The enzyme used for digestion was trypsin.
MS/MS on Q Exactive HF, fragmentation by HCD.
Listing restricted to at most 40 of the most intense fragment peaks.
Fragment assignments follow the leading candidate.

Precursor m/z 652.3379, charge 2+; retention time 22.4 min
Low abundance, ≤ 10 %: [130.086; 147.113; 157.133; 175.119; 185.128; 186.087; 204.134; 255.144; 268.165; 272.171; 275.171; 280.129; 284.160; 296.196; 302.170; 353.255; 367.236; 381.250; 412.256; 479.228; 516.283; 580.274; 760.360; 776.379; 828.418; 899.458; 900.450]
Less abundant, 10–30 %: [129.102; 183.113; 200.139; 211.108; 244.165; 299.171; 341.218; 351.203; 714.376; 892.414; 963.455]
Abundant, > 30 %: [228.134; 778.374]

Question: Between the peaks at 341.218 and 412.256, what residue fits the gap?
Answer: Between the peaks lies a gap of 71.038, matching alanine (A), for which the residue mass is 71.037.

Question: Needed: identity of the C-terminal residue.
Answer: Lysine, K.

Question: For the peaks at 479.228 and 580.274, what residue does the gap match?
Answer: Observed difference: 101.046. Matching residue: threonine (T). Residue mass: 101.048.

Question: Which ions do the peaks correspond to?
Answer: 147.113 y1 +K, 275.171 y2 +Q, 479.228 y4 +GM[+15.9949], 580.274 y5 +T, 778.374 y7 +PT, 892.414 y8 +N, 963.455 y9 +A, 228.134 b2 +LN, 341.218 b3 +I, 412.256 b4 +A, 129.102 y1-H2O, 130.086 y1-NH3, 714.376 y7-CH4SO, 760.360 y7-H2O, 828.418 y8-CH4SO, 899.458 y9-CH4SO, 211.108 b2-NH3, 200.139 a2, 157.133 internal-IA-CO, 185.128 internal-IA, 186.087 internal-AN, 299.171 internal-NIA

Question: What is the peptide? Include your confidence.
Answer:
#1 LNIANPTTGM[+15.9949]QK (high)

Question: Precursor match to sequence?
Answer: Against the calculated m/z of 652.3374, the error is +0.8 ppm.